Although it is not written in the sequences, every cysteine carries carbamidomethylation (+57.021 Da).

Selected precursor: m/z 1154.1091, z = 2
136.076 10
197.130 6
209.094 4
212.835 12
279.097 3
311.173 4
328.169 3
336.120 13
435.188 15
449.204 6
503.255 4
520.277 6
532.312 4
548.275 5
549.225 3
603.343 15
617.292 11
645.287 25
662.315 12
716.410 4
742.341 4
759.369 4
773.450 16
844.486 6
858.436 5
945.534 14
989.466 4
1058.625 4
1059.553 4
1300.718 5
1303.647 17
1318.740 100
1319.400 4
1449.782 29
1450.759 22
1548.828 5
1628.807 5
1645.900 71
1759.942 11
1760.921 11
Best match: VGYDLNPVMPYLTAGIAGSQIK, high
Mods: none | Chemical formula: C105H167N25O31S | Precursor error: +2.4 ppm | Intensity explained: 80% | Backbone bonds with an ion: 12 of 21 | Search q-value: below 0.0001 | From protein: 25 kDa outer-membrane immunogenic protein (omp25, Q44664) | Location: 123-144 | Organism: Brucella abortus
Labelled peaks:
532.312: y(5)
603.343: y(6)
773.450: y(8)
844.486: y(9)
945.534: y(10)
1058.625: y(11)
1318.740: y(13)
1449.782: y(14)
1548.828: y(15)
1645.900: y(16)
1759.942: y(17)
435.188: b(4)
548.275: b(5)
662.315: b(6)
759.369: b(7)
858.436: b(8)
989.466: b(9)
1300.718: y(13)-H2O
645.287: b(6)-NH3
742.341: b(7)-NH3
520.277: a(5)
197.130: int. PV
279.097: int. YD
311.173: int. NPV
328.169: int. PVM
336.120: int. GYD
449.204: int. GYDL
136.076: imm. Y

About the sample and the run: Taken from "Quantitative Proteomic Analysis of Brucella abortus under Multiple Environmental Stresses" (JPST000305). organism=Brucella abortus. Protein cleavage by trypsin. Spectrometer: Q Exactive.